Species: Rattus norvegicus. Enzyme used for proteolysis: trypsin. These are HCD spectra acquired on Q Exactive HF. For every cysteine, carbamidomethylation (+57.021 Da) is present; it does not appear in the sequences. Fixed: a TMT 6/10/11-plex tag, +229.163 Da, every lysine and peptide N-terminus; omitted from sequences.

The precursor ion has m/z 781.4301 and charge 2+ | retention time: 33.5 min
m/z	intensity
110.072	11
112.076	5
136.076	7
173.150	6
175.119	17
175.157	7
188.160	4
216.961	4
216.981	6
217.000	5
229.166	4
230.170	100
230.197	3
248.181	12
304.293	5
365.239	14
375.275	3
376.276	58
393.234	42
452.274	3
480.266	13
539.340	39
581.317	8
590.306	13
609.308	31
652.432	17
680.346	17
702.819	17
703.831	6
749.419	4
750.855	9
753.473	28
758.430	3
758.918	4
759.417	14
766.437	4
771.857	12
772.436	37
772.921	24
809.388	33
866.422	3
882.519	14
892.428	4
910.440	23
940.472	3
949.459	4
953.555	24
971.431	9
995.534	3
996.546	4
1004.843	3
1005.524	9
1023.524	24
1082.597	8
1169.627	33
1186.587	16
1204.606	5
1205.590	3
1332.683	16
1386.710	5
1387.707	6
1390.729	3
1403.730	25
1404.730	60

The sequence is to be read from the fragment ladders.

The neutral mass of the precursor (m/z 781.4301, 2+) is 1560.846 Da.

Reading the y ions from the C-terminus, with water plus a proton (19.018) as the start:
y1 376.276: +357.258 = K(+229.16)
y2 539.340: +163.064 = Y
y3 652.432: +113.092 = L/I
y4 753.473: +101.041 = T
y5 882.519: +129.046 = E
y6 953.555: +71.036 = A
y7 1082.597: +129.042 = E
y8 1169.627: +87.030 = S
Beyond the last y ion, up to the whole peptide (MH+): 392.23 = Y with the terminal +229.16

b series, N-terminal residue first, counted from a proton (1.007):
b1 393.234: +392.227 = Y with the terminal +229.16
b2 480.266: +87.032 = S
b3 609.308: +129.042 = E
b4 680.346: +71.038 = A
b5 809.388: +129.042 = E
b6 910.440: +101.052 = T
b7 1023.524: +113.084 = L/I
b8 1186.587: +163.063 = Y
The whole peptide (MH+ - H2O) lies 357.26 above the last b ion, matching K(+229.16)

We match the spectrum to YSEAETLYK, calculated mass 1560.844 Da. The steps do not tell L from I, so the letters chosen there are not shown by the ladders.

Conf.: 99%
What each peak is: imm Y = 136.076; cleaved tag = 230.170; a1 = 365.239; y1 = 376.276; b1 = 393.234; a2 = 452.274; b2 = 480.266; y2 = 539.340; a3 = 581.317; b3 = 609.308; y3 = 652.432; b4 = 680.346; y4 = 753.473; p-NH3(2+) = 772.921; b5 = 809.388; y5 = 882.519; b6-H2O = 892.428; b6 = 910.440; y6 = 953.555; a7 = 995.534; a7 M+1 = 996.546; b7 = 1023.524; y7 = 1082.597; y8 = 1169.627; b8 = 1186.587